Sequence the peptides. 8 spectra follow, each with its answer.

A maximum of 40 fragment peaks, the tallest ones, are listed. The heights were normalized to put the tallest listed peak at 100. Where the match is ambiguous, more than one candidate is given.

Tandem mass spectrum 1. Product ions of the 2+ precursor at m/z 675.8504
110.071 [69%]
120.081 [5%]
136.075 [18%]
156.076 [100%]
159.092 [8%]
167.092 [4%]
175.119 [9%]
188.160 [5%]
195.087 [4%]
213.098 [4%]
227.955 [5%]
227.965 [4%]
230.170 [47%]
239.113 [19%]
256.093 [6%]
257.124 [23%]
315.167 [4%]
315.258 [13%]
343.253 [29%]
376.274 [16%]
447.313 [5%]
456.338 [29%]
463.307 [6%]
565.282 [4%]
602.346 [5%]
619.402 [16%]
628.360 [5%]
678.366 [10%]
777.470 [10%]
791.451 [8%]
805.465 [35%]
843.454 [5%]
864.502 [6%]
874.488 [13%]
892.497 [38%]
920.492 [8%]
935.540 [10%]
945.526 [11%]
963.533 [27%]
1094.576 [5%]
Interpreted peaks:
* 156.076 = y1
* 257.124 = y2
* 343.253 = b1
* 456.338 = b2
* 619.402 = b3
* 805.465 = b5
* 892.497 = b6
* 963.533 = b7
* 1094.576 = b8
* 239.113 = y2-18
* 874.488 = b6-18
* 945.526 = b7-18
* 315.258 = a1
* 777.470 = a5
* 864.502 = a6
* 935.540 = a7
* 110.071 = imm. H
* 136.075 = imm. Y
* 230.170 = whole tag
Proposed peptide: [TMT6plex]-LIYGESAMTH 0.99

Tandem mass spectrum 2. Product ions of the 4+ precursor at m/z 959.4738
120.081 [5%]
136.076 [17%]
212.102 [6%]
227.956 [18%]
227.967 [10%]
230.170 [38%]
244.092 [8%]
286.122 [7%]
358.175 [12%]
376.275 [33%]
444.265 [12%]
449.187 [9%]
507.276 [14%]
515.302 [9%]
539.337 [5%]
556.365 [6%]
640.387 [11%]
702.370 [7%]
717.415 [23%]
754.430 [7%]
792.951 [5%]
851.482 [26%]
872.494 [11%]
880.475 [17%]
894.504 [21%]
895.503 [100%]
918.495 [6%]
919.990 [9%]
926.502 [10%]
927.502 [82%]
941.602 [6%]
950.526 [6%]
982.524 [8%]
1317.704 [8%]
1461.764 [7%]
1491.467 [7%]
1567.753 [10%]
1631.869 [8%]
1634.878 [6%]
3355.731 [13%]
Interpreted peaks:
* 376.275 = y1
* 539.337 = y2
* 640.387 = y3
* 754.430 = y4
* 851.482 = y5
* 507.276 = b2
* 717.415 = b4
* 880.475 = b5
* 1567.753 = b12
* 120.081 = imm. F
* 136.076 = imm. Y
* 230.170 = whole tag
Proposed peptide: [TMT6plex]-YNPLYTGQQSADPNQFDNTLVDGQSPNTYK[TMT6plex] as its M+1 isotope 0.85

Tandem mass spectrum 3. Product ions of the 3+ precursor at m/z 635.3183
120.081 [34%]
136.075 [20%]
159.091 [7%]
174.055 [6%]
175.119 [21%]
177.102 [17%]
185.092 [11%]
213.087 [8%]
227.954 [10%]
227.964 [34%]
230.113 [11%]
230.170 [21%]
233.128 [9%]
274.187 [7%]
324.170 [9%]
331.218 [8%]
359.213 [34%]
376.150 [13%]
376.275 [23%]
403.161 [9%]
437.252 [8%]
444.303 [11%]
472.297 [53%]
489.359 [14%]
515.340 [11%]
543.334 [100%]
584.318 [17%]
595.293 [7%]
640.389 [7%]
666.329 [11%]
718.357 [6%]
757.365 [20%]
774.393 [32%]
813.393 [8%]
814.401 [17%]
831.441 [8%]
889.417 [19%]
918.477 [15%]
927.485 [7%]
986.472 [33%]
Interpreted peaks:
* 175.119 = y1
* 274.187 = y2
* 437.252 = y3
* 584.318 = y4
* 774.393 = y5
* 889.417 = y6
* 986.472 = y7
* 359.213 = b1
* 472.297 = b2
* 543.334 = b3
* 640.389 = b4
* 918.477 = b6
* 757.365 = y5-17
* 331.218 = a1
* 444.303 = a2
* 515.340 = a3
* 185.092 = internal DP-28
* 213.087 = internal DP
* 376.150 = internal PYD
* 403.161 = internal PDW[Trp->Kynurenin]
* 120.081 = imm. F
* 136.075 = imm. Y
* 159.091 = imm. W
* 230.170 = whole tag
Proposed peptide: [TMT6plex]-ELAPYDPDW[Trp->Kynurenin]FYVR 0.90

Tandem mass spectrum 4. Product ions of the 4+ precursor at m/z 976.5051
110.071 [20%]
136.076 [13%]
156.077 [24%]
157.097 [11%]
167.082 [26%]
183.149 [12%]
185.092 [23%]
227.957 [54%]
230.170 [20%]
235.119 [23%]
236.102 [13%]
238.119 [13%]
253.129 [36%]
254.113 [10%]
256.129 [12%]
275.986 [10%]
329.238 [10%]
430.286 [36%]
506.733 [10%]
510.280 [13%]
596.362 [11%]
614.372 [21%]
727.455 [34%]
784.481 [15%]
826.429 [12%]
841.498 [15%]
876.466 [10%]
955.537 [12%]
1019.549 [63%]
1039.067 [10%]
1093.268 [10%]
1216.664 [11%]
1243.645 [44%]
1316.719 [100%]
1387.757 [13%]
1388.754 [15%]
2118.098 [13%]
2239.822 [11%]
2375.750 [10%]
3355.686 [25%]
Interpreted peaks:
* 1019.549 = y8
* 510.280 = y8(2+)
* 1316.719 = y11
* 1387.757 = y12
* 329.238 = b1
* 430.286 = b2
* 614.372 = b4
* 727.455 = b5
* 784.481 = b6
* 841.498 = b7
* 955.537 = b9
* 1243.645 = b12
* 596.362 = b4-18
* 157.097 = internal PS-28
* 167.082 = internal PS-18
* 185.092 = internal PS
* 238.119 = internal PSA-18
* 256.129 = internal PSA
* 136.076 = imm. Y
* 230.170 = whole tag
* 1388.754 = y12 M+1
Proposed peptide: [TMT6plex]-VTPSIGGGGSSNPSSASIPSATTNSAAPSLPIEQLYTR as its M+1 isotope 0.85; alternatively [TMT6plex]-VTPSIGGGGSSNPSSASIPSATTN[Deamidated]SAAPSLPIEQLYTR 0.05

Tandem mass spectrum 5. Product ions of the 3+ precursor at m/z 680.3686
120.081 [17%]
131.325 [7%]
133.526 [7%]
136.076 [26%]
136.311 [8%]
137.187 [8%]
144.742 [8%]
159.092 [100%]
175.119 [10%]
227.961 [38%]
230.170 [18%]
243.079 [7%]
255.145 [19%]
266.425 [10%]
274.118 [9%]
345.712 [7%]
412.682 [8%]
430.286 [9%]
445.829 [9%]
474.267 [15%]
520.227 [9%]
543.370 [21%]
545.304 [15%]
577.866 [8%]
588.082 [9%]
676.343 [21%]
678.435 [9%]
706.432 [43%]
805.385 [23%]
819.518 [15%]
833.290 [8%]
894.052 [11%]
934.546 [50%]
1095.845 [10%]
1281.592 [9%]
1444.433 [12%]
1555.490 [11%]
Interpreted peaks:
* 175.119 = y1
* 474.267 = y4
* 545.304 = y5
* 676.343 = y6
* 805.385 = y7
* 430.286 = b2
* 543.370 = b3
* 706.432 = b4
* 819.518 = b5
* 934.546 = b6
* 255.145 = y2-17
* 678.435 = a4
* 136.076 = imm. Y
* 159.092 = imm. W
* 230.170 = whole tag
Proposed peptide: [TMT6plex]-VTLYLDWLEMATTPR as its M+1 isotope 0.99

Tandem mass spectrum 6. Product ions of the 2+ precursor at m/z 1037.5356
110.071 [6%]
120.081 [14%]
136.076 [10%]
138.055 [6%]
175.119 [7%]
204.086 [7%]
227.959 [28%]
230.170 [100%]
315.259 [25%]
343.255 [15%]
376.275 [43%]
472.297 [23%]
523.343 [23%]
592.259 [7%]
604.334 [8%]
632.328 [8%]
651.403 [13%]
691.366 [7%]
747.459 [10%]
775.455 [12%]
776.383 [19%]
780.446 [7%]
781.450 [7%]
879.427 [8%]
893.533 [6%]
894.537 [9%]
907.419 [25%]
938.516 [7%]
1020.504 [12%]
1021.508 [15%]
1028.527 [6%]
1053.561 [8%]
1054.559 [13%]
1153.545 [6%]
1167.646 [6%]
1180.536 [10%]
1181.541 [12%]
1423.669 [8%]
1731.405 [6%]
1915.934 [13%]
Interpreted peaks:
* 376.275 = y1
* 523.343 = y2
* 651.403 = y3
* 780.446 = y4
* 893.533 = y5
* 1053.561 = y6
* 343.255 = b1
* 472.297 = b2
* 632.328 = b3
* 776.383 = b5
* 907.419 = b6
* 1020.504 = b7
* 1180.536 = b8
* 315.259 = a1
* 604.334 = a3
* 879.427 = a6
* 1028.527 = precursor-17(2+)
* 120.081 = imm. F
* 230.170 = whole tag
* 781.450 = y4 M+1
* 894.537 = y5 M+1
* 1021.508 = b7 M+1
* 1054.559 = y6 M+1
* 1181.541 = b8 M+1
Proposed peptide: [TMT6plex]-IEC[Carbamidomethyl]SGMIC[Carbamidomethyl]LEQFK[TMT6plex] as its M+1 isotope 0.99

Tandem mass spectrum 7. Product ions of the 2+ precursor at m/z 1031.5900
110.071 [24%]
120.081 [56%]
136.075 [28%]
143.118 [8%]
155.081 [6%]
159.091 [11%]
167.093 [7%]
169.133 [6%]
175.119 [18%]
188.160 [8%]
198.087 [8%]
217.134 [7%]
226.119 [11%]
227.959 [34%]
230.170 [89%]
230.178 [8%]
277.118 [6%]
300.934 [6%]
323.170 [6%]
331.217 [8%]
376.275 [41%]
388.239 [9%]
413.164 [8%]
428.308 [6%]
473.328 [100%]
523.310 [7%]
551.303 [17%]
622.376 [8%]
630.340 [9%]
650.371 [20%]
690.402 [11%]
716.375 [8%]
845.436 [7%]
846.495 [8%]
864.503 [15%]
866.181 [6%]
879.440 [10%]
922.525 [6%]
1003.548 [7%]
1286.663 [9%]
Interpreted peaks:
* 376.275 = y1
* 473.328 = y2
* 331.217 = b1
* 388.239 = b2
* 551.303 = b3
* 650.371 = b4
* 864.503 = b6
* 846.495 = b6-18
* 523.310 = a3
* 622.376 = a4
* 136.075 = imm. Y
* 230.170 = whole tag
Proposed peptide: [TMT6plex]-TGYVITIYGYLDPK[TMT6plex] as its M+1 isotope 0.98

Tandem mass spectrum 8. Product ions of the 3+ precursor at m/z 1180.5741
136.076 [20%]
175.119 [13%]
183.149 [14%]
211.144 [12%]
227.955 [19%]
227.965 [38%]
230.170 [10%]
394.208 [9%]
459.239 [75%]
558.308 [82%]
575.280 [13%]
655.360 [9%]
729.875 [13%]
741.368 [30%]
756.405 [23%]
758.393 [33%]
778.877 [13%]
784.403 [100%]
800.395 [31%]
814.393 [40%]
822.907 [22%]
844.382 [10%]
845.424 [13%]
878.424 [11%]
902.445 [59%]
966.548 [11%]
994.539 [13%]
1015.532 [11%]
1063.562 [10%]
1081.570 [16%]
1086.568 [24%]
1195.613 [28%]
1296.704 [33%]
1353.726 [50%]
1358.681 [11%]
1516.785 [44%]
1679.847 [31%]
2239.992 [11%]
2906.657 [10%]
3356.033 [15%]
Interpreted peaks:
* 175.119 = y1
* 758.393 = y6
* 845.424 = y7
* 902.445 = y8
* 1015.532 = y9
* 1086.568 = y10
* 1296.704 = y12
* 1353.726 = y13
* 1516.785 = y14
* 1679.847 = y15
* 741.368 = y6-17
* 575.280 = internal PLSNY
* 136.076 = imm. Y
* 230.170 = whole tag
Proposed peptide: [TMT6plex]-GGGDVPEPLSNYMDAQYYGPIAIGSPPQNFR 0.85

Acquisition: Derived from Drosophila melanogaster. 18-24 h embryos lysed in NP40 buffer; anti-HA magnetic bead IP; methanol/chloroform precipitation, trypsin digestion, TMT10plex labelling, pooled; MudPIT (C18/SCX) nanoLC-MS/MS with data-dependent HCD on Orbitrap. Experimental condition: material: embryos; time: 18-24 h after egg laying; extract: anti-HA immunoprecipitation; mixed conditions: BRWD3-HA IP and Oregon-R control IP, 3 replicates each. Cleaved with trypsin. Instrument: Orbitrap Fusion; fragmentation: HCD.